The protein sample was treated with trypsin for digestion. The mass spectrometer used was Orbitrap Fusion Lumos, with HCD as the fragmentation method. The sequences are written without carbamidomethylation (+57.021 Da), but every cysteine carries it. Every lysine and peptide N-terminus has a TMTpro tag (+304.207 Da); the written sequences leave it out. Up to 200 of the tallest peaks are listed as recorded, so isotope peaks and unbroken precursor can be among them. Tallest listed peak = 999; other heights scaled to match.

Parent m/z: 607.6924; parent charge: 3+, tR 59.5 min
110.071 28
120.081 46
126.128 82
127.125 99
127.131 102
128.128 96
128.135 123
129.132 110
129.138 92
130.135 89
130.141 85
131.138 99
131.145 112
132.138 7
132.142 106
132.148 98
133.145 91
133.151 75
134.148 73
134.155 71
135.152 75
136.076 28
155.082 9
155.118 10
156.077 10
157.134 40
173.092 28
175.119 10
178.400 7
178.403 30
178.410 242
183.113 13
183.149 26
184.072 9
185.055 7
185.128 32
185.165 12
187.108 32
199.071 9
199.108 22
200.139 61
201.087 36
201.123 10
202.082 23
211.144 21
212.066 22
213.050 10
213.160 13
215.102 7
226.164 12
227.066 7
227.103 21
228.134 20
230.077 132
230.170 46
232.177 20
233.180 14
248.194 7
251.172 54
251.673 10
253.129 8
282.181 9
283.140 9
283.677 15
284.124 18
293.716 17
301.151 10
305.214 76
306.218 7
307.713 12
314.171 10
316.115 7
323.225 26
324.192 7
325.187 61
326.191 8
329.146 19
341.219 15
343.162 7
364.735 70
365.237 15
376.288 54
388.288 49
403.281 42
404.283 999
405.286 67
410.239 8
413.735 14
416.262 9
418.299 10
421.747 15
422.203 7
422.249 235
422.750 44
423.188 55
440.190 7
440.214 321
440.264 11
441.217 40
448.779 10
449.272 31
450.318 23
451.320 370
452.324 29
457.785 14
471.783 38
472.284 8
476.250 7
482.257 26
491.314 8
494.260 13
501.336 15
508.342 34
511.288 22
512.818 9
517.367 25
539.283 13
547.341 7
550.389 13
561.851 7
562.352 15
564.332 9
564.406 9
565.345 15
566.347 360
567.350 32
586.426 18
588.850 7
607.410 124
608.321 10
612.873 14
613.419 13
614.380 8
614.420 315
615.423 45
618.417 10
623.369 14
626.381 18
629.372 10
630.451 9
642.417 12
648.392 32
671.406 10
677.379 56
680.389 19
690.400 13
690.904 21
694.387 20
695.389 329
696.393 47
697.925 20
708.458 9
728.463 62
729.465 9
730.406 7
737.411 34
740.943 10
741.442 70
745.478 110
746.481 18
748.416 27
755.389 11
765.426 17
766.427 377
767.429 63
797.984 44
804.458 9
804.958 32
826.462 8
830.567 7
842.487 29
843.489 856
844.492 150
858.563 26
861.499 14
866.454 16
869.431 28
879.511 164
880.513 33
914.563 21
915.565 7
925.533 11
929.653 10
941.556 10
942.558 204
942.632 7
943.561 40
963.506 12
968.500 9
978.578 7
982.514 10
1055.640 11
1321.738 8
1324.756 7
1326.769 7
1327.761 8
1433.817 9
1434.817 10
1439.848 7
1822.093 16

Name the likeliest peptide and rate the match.
- VPINDVLAEDK, probability 0.99

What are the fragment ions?
126.128: tag reporter
127.125: tag reporter
127.131: tag reporter
128.128: tag reporter
128.135: tag reporter
129.132: tag reporter
129.138: tag reporter
130.135: tag reporter
130.141: tag reporter
131.138: tag reporter
131.145: tag reporter
132.138: tag reporter
132.142: tag reporter
132.148: tag reporter
133.145: tag reporter
133.151: tag reporter
134.148: tag reporter
134.155: tag reporter
135.152: tag reporter
157.134: int LA-28
173.092: int AE-28
183.149: int PI-28
185.128: int LA
185.165: int VL-28
187.108: int DV-28
200.139: int IN-28
201.087: int AE
202.082: int ND-28
211.144: int PI
213.160: int VL
215.102: int DV
226.164: y1^2+
228.134: int IN
230.077: int ND
283.677: y2^2+
305.214: intact tag
306.218: intact tag iso1
314.171: int LAE
316.115: int AED
325.187: int PIN
326.191: int PIN iso1
329.146: int NDV
343.162: int IND
376.288: a1
404.283: b1
405.286: b1 iso1
440.214: int PIND
440.264: y5^2+
441.217: int PIND iso1
451.320: y1
452.324: y1 iso1
501.336: b2
539.283: int PINDV
566.347: y2
567.350: y2 iso1
586.426: a3
614.420: b3
615.423: b3 iso1
677.379: y3-18
695.389: y3
696.393: y3 iso1
728.463: b4
729.465: b4 iso1
748.416: y4-18
766.427: y4
767.429: y4 iso1
826.462: b5-17
843.489: b5
844.492: b5 iso1
861.499: y5-18
879.511: y5
880.513: y5 iso1
914.563: a6
915.565: a6 iso1
925.533: b6-17
942.558: b6
943.561: b6 iso1
978.578: y6
1055.640: b7

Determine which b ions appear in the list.
b1, b2, b3, b4, b5, b6 and b7.

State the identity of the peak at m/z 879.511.
m/z 879.511 represents y5, namely the last 5 residues (LAEDK), charge 1+.

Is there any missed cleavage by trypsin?
None were missed.